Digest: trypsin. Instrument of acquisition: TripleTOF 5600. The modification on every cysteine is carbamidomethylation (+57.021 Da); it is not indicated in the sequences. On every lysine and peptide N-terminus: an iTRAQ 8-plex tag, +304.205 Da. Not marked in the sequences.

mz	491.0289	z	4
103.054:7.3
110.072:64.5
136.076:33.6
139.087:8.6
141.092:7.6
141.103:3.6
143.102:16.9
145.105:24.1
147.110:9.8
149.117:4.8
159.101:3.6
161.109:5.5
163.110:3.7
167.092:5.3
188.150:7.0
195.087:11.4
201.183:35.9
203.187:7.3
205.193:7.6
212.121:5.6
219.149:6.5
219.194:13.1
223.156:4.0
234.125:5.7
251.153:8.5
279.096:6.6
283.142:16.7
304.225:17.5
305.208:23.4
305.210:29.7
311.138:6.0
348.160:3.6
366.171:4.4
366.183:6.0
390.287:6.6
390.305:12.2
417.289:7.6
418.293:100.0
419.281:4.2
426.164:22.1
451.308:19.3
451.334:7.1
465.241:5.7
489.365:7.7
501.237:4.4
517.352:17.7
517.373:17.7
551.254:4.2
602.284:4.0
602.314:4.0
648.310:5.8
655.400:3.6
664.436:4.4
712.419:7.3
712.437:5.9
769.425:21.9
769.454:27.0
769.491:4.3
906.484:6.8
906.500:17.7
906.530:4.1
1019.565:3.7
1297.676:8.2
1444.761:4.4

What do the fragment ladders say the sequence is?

The precursor at m/z 491.0289, charge 4+, has a neutral mass of 1960.086 Da.

y series, read from the C-terminus, starting from water plus a proton (19.018):
y1 451.308: +432.290 = K(+304.21)
y3 655.400: +204.092 = a gap that may be F + G (this step gives no order)
y4 712.437: +57.037 = G
y5 769.454: +57.017 = G
y6 906.500: +137.046 = H
y7 1019.565: +113.065 = L/I
The gap from the last y ion to the whole peptide (MH+) is 941.53, which corresponds to residues left unassigned

Reading the b ions from the N-terminus, with a proton (1.007) as the start:
b1 418.293: +417.286 = L/I with the terminal +304.21
b2 517.373: +99.080 = V
b3 664.436: +147.063 = F

Joining the ladders at b 664.436 and y 1019.565: 278.10 = a gap that may be D + Y, or F + M (this step gives no order)

What the steps support is LVF{278.10}LHGG{204.092}K; they leave the rest open. I and L are not distinguished.

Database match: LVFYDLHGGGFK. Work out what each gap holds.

YD accounts for the 278.10 gap (calc. 278.090).
GF accounts for the 204.092 gap (calc. 204.090).
The whole peptide comes to 1960.103 Da, against 1960.086 measured.

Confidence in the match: 0.99
Fragment ions: 110.072 (immonium H), 136.076 (immonium Y), 167.092 (int. HG-28), 195.087 (int. HG), 223.156 (int. LH-28), 251.153 (int. LH), 279.096 (int. YD), 283.142 (int. FY-28), 305.210 (tag ion), 311.138 (int. FY), 366.171 (int. DLH), 390.305 (a1), 418.293 (b1), 426.164 (int. FYD), 451.308 (y1), 489.365 (a2), 517.373 (b2), 655.400 (y3), 664.436 (b3), 712.437 (y4), 769.454 (y5), 906.500 (y6), 1019.565 (y7), 1297.676 (y9), 1444.761 (y10)